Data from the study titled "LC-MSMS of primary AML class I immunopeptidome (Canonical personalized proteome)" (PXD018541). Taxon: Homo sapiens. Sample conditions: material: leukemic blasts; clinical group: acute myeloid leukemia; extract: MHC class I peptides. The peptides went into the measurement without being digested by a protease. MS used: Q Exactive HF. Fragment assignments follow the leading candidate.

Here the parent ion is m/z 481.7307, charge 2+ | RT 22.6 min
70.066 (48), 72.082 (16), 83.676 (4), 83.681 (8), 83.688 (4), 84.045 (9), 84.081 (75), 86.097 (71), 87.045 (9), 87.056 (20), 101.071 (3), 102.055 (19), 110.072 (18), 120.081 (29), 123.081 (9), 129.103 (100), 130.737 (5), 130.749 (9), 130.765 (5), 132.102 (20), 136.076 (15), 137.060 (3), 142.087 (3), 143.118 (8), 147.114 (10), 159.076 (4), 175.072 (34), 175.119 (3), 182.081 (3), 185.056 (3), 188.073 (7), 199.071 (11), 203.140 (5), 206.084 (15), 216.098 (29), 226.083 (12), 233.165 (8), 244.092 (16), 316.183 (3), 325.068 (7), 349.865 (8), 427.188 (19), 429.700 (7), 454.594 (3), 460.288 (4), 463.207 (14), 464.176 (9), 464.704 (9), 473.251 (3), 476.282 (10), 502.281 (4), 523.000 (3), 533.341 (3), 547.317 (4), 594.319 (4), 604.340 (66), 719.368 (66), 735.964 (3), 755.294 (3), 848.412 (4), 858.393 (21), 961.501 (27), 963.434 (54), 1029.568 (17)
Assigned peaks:
132.10 → y1
203.14 → y2
460.29 → y4
547.32 → y5
604.34 → y6
719.37 → y7
848.41 → y8
244.09 → b2
226.08 → b2-H2O
87.06 → a1
216.10 → a2
84.05 → imm E-H2O
86.10 → imm L/I
102.06 → imm E
Assignment: NEDGSRTAL 0.99
Theoretical neutral mass: 961.4465 Da
Precursor error: +0.4 ppm
Matched intensity: 33%
Bonds covered: 7 of 8
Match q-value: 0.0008
Source protein: DNA-directed RNA polymerase I subunit RPA1 (POLR1A, O95602)
Protein positions: 499-507
Measured neutral mass: 961.447 Da
Residues the ladder does not order: R6-T7